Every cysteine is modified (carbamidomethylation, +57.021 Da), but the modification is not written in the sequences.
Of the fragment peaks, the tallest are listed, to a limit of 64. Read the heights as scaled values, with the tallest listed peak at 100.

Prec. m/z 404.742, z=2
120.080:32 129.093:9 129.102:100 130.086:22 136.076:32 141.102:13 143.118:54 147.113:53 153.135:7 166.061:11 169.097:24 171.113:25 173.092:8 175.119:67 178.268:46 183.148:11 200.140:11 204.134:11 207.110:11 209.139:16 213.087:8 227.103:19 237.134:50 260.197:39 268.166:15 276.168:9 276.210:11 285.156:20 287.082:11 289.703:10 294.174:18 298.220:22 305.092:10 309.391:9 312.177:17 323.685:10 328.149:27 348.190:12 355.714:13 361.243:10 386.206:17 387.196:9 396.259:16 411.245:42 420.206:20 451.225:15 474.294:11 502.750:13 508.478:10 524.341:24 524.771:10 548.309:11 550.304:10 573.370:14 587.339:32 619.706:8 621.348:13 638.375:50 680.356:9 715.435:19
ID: GLNIVHR
Confidence: 0.95
Also possible: -
Intensity explained: 23%
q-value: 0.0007
Source protein: Testis-expressed protein 30 (Tex30, Q3TUU5)
Position in protein: 68-74
Protein's organism: Mus musculus
Neutral mass: 807.469 Da
Residues the ladder does not order: G1-L2
Fragment assignments: {"a2": 143.118, "b2": 171.113, "y1": 175.119, "b3": 285.156, "y2": 312.177, "y3": 411.245, "y5-NH3": 621.348, "y5": 638.375}

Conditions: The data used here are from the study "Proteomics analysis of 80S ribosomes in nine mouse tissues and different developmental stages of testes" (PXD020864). The biological source of the sample is Mus musculus. Recorded for this sample: material: testis; time: 4 weeks postnatal; extract: 80S ribosome (monosome) proteins. Protease for the digest: trypsin. Fragmentation by HCD; spectra measured on Orbitrap Fusion Lumos.